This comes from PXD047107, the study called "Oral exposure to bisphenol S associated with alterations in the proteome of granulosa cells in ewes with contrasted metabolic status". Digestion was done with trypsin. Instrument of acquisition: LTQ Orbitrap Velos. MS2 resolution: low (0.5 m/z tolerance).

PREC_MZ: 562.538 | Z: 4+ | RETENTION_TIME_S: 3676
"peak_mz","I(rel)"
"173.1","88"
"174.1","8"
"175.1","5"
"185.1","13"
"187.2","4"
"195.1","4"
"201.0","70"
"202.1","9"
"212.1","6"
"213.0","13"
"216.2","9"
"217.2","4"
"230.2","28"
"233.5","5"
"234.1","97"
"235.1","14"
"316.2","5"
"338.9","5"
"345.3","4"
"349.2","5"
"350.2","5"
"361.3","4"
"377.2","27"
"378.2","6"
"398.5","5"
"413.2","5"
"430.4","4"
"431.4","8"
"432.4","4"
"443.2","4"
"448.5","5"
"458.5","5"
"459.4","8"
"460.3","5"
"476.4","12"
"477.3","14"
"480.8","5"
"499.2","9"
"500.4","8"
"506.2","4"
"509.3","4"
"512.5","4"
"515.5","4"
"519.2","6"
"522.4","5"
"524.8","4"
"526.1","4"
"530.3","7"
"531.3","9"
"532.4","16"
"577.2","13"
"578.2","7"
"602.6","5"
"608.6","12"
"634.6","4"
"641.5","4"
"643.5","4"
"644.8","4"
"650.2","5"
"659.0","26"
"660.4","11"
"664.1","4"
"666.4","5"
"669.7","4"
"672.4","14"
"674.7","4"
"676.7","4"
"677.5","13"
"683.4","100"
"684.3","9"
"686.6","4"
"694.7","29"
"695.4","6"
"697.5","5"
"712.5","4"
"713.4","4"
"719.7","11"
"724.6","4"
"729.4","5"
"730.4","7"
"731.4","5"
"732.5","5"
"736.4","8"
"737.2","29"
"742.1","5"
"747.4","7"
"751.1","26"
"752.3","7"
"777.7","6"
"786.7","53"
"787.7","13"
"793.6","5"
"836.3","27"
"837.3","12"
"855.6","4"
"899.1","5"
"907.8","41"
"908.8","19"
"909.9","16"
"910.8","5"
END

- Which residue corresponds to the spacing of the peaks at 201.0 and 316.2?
  The residue matching the gap of 115.2 is aspartate (D), residue mass 115.0.

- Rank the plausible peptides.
  TVDNFVALATGEKGFGYKDSK
Posterior probability: 99%

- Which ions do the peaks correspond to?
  {"173.1": "a2", "201.0": "b2", "234.1": "y2", "316.2": "b3", "477.3": "y4", "577.2": "b5", "578.2": "b5 M+1", "608.6": "y11++", "659.0": "y12++", "683.4": "y19+++", "694.7": "y13++", "747.4": "b7", "751.1": "y14++", "786.7": "y15++", "836.3": "y16++"}

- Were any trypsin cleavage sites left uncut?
  Missed after K13 and K18; count 2.

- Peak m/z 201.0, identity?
  Peak at m/z 201.0, assigned b2: the first 2 residues (TV), charge 1+.

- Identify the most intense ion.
  The peak at m/z 683.4 belongs to y19+++, i.e. the last 19 residues (DNFVALATGEKGFGYKDSK), charge 3+.